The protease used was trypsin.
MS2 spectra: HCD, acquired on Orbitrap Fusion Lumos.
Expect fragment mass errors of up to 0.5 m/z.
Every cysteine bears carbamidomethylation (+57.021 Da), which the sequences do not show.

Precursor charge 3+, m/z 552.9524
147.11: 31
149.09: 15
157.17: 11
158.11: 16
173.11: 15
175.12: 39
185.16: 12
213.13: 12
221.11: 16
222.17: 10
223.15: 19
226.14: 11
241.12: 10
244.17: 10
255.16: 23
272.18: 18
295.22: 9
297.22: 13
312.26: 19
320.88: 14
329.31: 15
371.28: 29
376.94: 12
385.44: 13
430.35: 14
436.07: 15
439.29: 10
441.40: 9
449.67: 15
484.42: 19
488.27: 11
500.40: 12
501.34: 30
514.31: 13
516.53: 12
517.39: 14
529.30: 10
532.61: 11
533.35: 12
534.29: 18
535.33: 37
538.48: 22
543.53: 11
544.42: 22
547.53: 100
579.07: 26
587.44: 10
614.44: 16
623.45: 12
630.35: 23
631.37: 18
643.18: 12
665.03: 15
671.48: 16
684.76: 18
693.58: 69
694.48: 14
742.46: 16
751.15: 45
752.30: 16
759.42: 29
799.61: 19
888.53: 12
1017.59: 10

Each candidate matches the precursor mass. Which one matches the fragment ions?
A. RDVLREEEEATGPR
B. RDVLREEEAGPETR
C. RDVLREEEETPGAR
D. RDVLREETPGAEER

A, RDVLREEEEATGPR.

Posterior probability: 99%
What each peak is: 175.12 is y1 | 329.31 is y3 | 430.35 is y4 | 501.34 is y5 | 630.35 is y6 | 759.42 is y7 | 888.53 is y8 | 1017.59 is y9 | 587.44 is y10 2+ | 751.15 is y13 2+ | 371.28 is b3 | 484.42 is b4 | 320.88 is b5 2+ | 385.44 is b6 2+ | 514.31 is b8 2+ | 579.07 is b9 2+ | 614.44 is b10 2+ | 665.03 is b11 2+ | 157.17 is y1-H2O | 158.11 is y1-NH3 | 312.26 is y3-NH3 | 623.45 is b5-NH3 | 244.17 is a2 | 255.16 is b2-NH3 or y2-NH3 | 272.18 is y2 or b2 | 693.58 is y12 2+ or b12 2+